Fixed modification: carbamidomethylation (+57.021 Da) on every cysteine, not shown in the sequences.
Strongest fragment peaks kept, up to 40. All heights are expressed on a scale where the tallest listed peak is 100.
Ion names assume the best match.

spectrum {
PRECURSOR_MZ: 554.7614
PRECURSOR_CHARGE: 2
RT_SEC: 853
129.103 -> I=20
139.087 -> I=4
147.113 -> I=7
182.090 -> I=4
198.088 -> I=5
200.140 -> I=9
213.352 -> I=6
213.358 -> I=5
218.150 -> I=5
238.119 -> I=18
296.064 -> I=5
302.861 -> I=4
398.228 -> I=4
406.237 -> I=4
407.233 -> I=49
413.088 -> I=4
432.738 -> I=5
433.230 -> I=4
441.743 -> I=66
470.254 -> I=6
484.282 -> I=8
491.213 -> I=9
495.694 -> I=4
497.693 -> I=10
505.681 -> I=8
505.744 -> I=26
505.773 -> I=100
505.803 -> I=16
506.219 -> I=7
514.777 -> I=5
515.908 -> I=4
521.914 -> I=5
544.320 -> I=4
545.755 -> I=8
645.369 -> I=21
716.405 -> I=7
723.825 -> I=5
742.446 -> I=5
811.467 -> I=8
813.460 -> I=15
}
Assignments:
147.113 → y1 +K
544.320 → y5
645.369 → y6 +T
716.405 → y7 +A
813.460 → y8 +P
407.233 → y8²⁺
296.064 → b3 +AGS(+79.97)
129.103 → y1-H2O
398.228 → y8-H2O²⁺
441.743 → y9-H3PO4²⁺
470.254 → y10-H3PO4²⁺
198.088 → b3-H3PO4
505.773 → p-H3PO4²⁺
545.755 → p-H2O²⁺
Rank 1: AGS(+79.97)PATGRPSK (confidence 99%)
Molecular formula: C42H74N15O18P | Calculated monoisotopic mass: 1107.5074 Da | From protein: Calcium uptake protein 3, mitochondrial (MICU3, Q86XE3) | Taxon: Homo sapiens | Neutral mass: 1107.508 Da | Residues whose order the peaks leave open: A1-S3, G7-S10

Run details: The sample is from Homo sapiens. Sample details: material: brain tissue, entorhinal cortex; clinical group: Alzheimer's disease (Braak stage III-IV); extract: Fe(III)-IMAC phosphopeptide enrichment. Proteins were cut into peptides with trypsin. The measurements used Q Exactive HF as the mass spectrometer and HCD for fragmentation.